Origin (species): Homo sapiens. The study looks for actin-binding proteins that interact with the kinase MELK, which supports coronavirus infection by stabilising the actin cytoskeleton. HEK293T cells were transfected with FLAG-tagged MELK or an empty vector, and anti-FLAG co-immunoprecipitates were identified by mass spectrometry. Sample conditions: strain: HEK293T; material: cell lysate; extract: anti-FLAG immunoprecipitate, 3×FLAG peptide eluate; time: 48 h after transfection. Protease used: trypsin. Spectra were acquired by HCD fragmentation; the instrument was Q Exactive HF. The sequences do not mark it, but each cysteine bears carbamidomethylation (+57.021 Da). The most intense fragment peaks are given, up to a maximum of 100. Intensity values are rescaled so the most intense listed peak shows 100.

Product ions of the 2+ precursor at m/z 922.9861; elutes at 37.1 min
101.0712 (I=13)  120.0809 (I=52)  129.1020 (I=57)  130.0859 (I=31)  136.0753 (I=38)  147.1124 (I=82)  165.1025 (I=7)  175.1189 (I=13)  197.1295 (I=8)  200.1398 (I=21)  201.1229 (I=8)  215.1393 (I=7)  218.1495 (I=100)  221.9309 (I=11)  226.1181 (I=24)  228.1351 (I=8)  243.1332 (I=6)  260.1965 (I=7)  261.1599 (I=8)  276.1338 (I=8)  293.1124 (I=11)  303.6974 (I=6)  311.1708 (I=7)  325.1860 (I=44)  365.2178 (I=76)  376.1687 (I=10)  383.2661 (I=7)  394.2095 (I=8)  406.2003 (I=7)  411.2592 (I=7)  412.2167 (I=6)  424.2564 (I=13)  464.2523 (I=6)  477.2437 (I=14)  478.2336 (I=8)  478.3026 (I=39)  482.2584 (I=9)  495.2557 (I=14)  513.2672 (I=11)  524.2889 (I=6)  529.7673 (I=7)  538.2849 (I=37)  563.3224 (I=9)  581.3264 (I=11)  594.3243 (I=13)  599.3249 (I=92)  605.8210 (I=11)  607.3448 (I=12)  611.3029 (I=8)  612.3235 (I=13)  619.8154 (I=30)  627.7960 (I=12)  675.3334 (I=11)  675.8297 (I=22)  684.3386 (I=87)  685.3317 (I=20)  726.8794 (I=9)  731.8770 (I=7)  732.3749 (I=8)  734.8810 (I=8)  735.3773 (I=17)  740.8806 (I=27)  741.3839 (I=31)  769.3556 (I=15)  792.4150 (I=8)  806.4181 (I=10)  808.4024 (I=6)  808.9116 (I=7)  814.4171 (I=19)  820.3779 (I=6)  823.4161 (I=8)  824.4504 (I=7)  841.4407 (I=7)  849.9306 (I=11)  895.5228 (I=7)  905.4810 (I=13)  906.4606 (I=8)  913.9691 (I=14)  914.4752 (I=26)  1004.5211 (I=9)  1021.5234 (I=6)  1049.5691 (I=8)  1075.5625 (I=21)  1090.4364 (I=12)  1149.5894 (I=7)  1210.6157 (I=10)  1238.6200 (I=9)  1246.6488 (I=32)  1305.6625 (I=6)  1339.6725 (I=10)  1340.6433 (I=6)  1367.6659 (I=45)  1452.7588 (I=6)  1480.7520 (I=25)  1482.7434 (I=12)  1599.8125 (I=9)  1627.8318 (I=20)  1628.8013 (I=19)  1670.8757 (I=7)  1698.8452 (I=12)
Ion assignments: 147.11 (y1 +K); 218.15 (y2 +A); 365.22 (y3 +F); 478.30 (y4 +L); 607.34 (y5 +E); 841.44 (y7 +AY); 1149.59 (y10 +PPN); 1246.65 (y11 +P); 201.12 (b2 +LS); 599.32 (b5 +QNR); 1004.52 (b9); 1075.56 (b10 +A); 538.28 (b10++); 1238.62 (b11 +Y); 619.82 (b11++); 1367.67 (b12 +E); 684.34 (b12++); 1480.75 (b13 +L); 740.88 (b13++); 1627.83 (b14 +F); 814.42 (b14++); 1698.85 (b15 +A); 849.93 (b15++); 129.10 (y1-H2O); 130.09 (y1-NH3); 200.14 (y2-H2O); 311.17 (b3-H2O); 529.77 (b10-NH3++); 611.30 (b11-NH3++); 675.33 (b12-H2O++); 675.83 (b12-NH3++); 731.88 (b13-H2O++); 1339.67 (a12); 1452.76 (a13); 914.48 (p-NH3++); 215.14 (internal EL-CO); 243.13 (internal EL); 261.16 (internal LF); 293.11 (internal YE); 477.24 (internal PPPNA); 101.07 (immonium Q); 120.08 (immonium F); 136.08 (immonium Y); 732.37 (b13-H2O++ isotope); 741.38 (b13++ isotope)
Possible sequences:
1. LSQNRPPPNAYELFAK (very strong, 99%)
Modified residues: none
Chemical formula: C84H129N23O24
Precursor error: -0.2 ppm
Matched intensity: 68%
Bond coverage: 10 of 15
Observed mass: 1843.958 Da